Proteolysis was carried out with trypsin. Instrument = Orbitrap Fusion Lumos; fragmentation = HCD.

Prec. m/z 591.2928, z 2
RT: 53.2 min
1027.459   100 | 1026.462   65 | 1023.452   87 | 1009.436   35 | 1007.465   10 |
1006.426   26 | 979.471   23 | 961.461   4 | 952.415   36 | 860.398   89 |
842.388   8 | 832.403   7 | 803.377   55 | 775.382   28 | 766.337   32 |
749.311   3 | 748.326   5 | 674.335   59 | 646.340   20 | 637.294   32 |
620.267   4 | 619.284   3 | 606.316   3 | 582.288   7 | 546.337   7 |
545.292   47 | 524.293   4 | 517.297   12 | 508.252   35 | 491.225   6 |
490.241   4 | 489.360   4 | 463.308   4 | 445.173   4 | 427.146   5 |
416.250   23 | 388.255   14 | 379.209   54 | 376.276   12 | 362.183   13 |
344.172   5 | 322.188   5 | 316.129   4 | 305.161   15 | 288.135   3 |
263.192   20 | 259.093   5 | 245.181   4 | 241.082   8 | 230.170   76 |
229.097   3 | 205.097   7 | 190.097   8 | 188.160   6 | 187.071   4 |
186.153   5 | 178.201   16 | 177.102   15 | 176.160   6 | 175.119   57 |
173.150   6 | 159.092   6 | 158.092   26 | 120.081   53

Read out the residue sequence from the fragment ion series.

Charge 2+ and m/z 591.2928 put the neutral mass of the precursor at 1180.571 Da.

Reading from the C-terminal end, the y series starts at water plus a proton (19.018):
y1 175.119: +156.101 = R
y2 322.188: +147.069 = F
y3 379.209: +57.021 = G
y4 508.252: +129.043 = E
y5 637.294: +129.042 = E
y6 766.337: +129.043 = E
What remains between the final y ion and the whole peptide (MH+)? 415.24 = W with the terminal +229.16

Take a proton (1.007) as the start and read the b series from the N-terminus:
b1 416.250: +415.243 = W with the terminal +229.16
b2 545.292: +129.042 = E
b3 674.335: +129.043 = E
b4 803.377: +129.042 = E
b5 860.398: +57.021 = G
b6 1007.465: +147.067 = F
Step from the last b ion to MH+ less water: 156.10 = R

The sequence assigned to this spectrum is (+229.16)-WEEEGFR, and its computed mass is 1180.572 Da.

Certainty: 0.99
Peak identities:
* 175.12 = y_1
* 322.19 = y_2
* 379.21 = y_3
* 508.25 = y_4
* 637.29 = y_5
* 766.34 = y_6
* 416.25 = b_1
* 545.29 = b_2
* 674.34 = b_3
* 803.38 = b_4
* 860.40 = b_5
* 1007.47 = b_6
* 158.09 = y_1-NH3
* 305.16 = y_2-NH3
* 362.18 = y_3-NH3
* 490.24 = y_4-H2O
* 491.23 = y_4-NH3
* 619.28 = y_5-H2O
* 620.27 = y_5-NH3
* 748.33 = y_6-H2O
* 749.31 = y_6-NH3
* 842.39 = b_5-H2O
* 388.26 = a_1
* 517.30 = a_2
* 646.34 = a_3
* 775.38 = a_4
* 832.40 = a_5
* 979.47 = a_6
* 582.29 = p-H2O^2
* 177.10 = int GF-CO
* 187.07 = int EG
* 205.10 = int GF
* 241.08 = int EE-H2O
* 259.09 = int EE
* 120.08 = immonium F
* 159.09 = immonium W
* 230.17 = cleaved tag